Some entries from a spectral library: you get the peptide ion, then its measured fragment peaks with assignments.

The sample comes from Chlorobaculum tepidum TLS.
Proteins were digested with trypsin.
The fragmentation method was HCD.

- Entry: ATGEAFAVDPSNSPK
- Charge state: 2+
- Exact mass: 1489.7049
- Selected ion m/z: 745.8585
# Mass	Abund %	annotation
187.071	11.7	internal-GE
191.118	6.6	internal-AF-CO
199.108	3.3
201.087	9.8	internal-EA
212.103	17.3	b3-H2O
219.113	6.5	internal-AF
230.113	2.8	b3
244.165	13.7	y2
258.108	23.4	internal-GEA
270.108	3.4	internal-TGE-H2O
288.119	8.9	internal-TGE
290.150	5.1	internal-AFA
299.135	4.8	internal-PSN
313.151	3.4
331.161	4.6	a4
331.198	8.3	y3
341.146	10.3	b4-H2O
359.157	12.0	b4
368.157	5.2
369.139	3.5
385.172	5.3
386.168	14.8	internal-PSNS
412.184	5.7	b5-H2O
433.208	3.2	internal-FAVD
445.241	3.8	y4
461.202	3.9
488.337	3.1
501.192	4.5
532.276	3.1	y5
559.252	4.4	b6-H2O
577.261	3.5	b6
611.315	8.2	y6-H2O
612.300	6.7	y6-NH3
629.326	100.0	y6
671.299	3.3
727.331	3.6	y7-NH3
843.421	19.6	y8
914.458	27.1	y9
1061.526	19.4	y10
1132.563	10.3	y11
END
Certainty: 99%

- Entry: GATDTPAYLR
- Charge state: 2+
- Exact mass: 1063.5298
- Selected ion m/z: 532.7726
# Mass	Abund %	annotation
185.128	4.4
189.086	5.6	internal-TD-CO
199.071	5.8	internal-TD-H2O
200.102	6.5
217.082	20.5	internal-TD
230.113	8.2	b3
261.124	5.1
288.202	5.1	y2
289.154	4.7
292.129	4.3
306.119	7.3
310.181	10.3	y5++
318.146	5.4
325.187	5.6
327.130	5.9	b4-H2O
332.160	4.5	internal-PAY
342.212	7.1
360.192	11.7
392.193	8.0
403.234	4.4
409.214	4.2	y7-H2O++
420.188	8.1
428.177	5.5	b5-H2O
431.228	9.2
434.240	8.4	y3-NH3
451.266	5.5	y3
469.253	6.0
488.251	8.6
505.276	11.3	y4-NH3
515.263	11.3
522.302	13.0	y4
596.379	4.6
602.334	5.9	y5-NH3
619.356	100.0	y5
676.376	6.4
720.404	30.5	y6
817.411	9.2
835.430	18.8	y7
936.479	9.0	y8
937.485	9.1	y8 isotope
END
Certainty: 99%